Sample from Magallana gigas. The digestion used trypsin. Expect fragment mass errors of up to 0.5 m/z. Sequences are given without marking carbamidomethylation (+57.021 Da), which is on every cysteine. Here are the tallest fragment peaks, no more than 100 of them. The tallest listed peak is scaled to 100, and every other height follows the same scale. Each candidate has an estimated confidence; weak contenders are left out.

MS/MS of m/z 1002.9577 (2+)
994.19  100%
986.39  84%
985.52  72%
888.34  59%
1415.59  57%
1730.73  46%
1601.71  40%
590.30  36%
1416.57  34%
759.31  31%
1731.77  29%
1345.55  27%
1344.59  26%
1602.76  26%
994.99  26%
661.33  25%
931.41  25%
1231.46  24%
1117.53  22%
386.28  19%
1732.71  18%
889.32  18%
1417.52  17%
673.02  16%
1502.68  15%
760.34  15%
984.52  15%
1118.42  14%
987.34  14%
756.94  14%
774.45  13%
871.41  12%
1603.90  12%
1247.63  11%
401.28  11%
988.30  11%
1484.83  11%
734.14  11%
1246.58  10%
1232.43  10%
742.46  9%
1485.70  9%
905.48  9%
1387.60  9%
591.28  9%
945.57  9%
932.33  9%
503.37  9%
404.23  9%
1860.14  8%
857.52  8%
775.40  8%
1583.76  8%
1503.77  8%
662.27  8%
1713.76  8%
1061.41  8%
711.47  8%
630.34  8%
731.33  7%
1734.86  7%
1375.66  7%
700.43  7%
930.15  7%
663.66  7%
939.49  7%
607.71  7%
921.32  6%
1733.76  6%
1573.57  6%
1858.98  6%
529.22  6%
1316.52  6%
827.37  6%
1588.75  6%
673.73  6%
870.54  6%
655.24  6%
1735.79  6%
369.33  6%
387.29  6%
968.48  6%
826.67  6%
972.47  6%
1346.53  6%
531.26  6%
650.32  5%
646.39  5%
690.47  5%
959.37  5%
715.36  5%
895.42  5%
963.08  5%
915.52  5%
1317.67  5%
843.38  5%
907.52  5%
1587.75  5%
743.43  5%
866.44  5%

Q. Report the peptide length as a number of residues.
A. 18 amino acid residues.

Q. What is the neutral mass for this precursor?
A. M = (m/z − 1.00728) × 2 = 2003.901 Da.

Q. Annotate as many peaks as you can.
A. 386.28 = y3-H2O; 387.29 = y3-H2O M+1; 401.28 = b3; 404.23 = y3; 503.37 = y4; 529.22 = b4; 590.30 = y5; 591.28 = y5 M+1; 630.34 = b5; 661.33 = y6; 662.27 = y6 M+1; 673.02 = b12++; 731.33 = a6; 759.31 = b6; 760.34 = b6 M+1; 774.45 = y7; 775.40 = y7 M+1; 871.41 = b7-NH3 or y8-NH3; 888.34 = b7; 889.32 = b7 M+1; 945.57 = y9; 984.52 = y10-H2O; 985.52 = y10-NH3 or b8-H2O; 986.39 = b8-NH3; 987.34 = b8-NH3 M+1; 994.19 = parent-H2O++; 1117.53 = y11; 1118.42 = y11 M+1; 1231.46 = b11; 1232.43 = b11 M+1; 1246.58 = y12; 1316.52 = a12; 1344.59 = b12; 1345.55 = b12 M+1; 1375.66 = y13; 1387.60 = a13; 1415.59 = b13; 1416.57 = b13 M+1; 1502.68 = b14; 1503.77 = b14 M+1; 1583.76 = b15-H2O; 1587.75 = y15-NH3; 1588.75 = y15-NH3 M+1; 1601.71 = b15; 1602.76 = b15 M+1; 1713.76 = b16-NH3; 1730.73 = b16; 1731.77 = b16 M+1

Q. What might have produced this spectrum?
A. RDEQTEEDGGNLASVEQK [firm]

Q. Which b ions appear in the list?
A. b3, b4, b5, b6, b7, b11, b12, b13, b14, b15 and b16.